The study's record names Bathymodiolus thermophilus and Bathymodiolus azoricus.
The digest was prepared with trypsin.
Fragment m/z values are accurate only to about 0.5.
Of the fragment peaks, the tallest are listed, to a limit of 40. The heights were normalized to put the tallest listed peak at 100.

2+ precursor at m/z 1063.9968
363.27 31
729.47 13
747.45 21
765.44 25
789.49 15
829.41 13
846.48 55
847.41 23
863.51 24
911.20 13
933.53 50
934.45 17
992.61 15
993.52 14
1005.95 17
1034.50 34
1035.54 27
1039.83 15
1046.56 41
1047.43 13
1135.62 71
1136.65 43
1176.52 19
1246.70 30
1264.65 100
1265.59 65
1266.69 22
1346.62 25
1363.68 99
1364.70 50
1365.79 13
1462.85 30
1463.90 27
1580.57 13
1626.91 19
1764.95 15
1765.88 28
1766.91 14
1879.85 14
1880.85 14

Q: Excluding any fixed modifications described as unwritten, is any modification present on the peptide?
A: None to report.

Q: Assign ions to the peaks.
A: 363.27 y3; 789.49 y7; 846.48 y8; 933.53 y9; 1034.50 y10; 1135.62 y11; 1264.65 y12; 1363.68 y13; 1462.85 y14; 863.51 b8; 992.61 b9; 1764.95 b17; 1879.85 b18; 829.41 y8-NH3; 1246.70 y12-H2O; 1346.62 y13-NH3; 747.45 b7-NH3; 1176.52 b11-H2O; 847.41 y8 13C; 934.45 y9 13C; 1035.54 y10 13C; 1136.65 y11 13C; 1265.59 y12 13C; 1364.70 y13 13C; 1463.90 y14 13C; 1880.85 b18 13C

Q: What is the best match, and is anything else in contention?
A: DSANNYVVETTSGNQAIDTK
Est. probability: 99%
Runners-up: n/a